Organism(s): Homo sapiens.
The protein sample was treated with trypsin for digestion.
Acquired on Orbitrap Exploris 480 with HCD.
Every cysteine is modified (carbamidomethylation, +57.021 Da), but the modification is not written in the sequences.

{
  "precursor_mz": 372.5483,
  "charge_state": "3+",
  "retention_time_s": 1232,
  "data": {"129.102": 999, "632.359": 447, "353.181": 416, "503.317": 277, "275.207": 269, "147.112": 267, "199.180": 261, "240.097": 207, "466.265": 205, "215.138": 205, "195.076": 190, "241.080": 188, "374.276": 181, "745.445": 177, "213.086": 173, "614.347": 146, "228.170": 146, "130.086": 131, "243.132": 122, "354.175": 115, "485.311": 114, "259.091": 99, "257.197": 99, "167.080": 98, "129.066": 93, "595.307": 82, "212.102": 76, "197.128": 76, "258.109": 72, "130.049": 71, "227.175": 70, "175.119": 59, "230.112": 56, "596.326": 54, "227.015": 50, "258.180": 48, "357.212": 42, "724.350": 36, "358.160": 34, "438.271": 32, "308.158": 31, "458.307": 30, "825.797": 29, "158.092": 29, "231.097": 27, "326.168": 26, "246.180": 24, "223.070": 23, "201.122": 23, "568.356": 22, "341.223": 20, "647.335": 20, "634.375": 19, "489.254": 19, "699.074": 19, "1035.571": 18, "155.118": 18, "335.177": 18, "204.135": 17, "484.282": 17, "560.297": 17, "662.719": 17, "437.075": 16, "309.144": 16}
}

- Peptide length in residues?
  9 amino acid residues.

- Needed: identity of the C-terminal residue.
  K (lysine).

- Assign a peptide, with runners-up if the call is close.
  QELLEEVKK
Confidence in the match: 99%

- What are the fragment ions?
  y1-18: 129.10
y1-17: 130.09
y1: 147.11
int. LL-28: 199.18
int. EL-28: 215.14
int. LL: 227.18
int. VK: 228.17
a2: 230.11
int. EE-28: 231.10
b2-18: 240.10
b2-17: 241.08
int. EL: 243.13
y2-18: 257.20
b2: 258.11
y2-17: 258.18
int. EE: 259.09
y2: 275.21
b3-18: 353.18
int. EVK: 357.21
int. EEV: 358.16
y3: 374.28
b4-18: 466.27
b4: 484.28
y4-18: 485.31
y4: 503.32
b5-18: 595.31
y5-18: 614.35
y5: 632.36
b6-18: 724.35
y6: 745.45

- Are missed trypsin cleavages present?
  The count is 1, after K8.

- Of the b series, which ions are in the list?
  b2 and b4.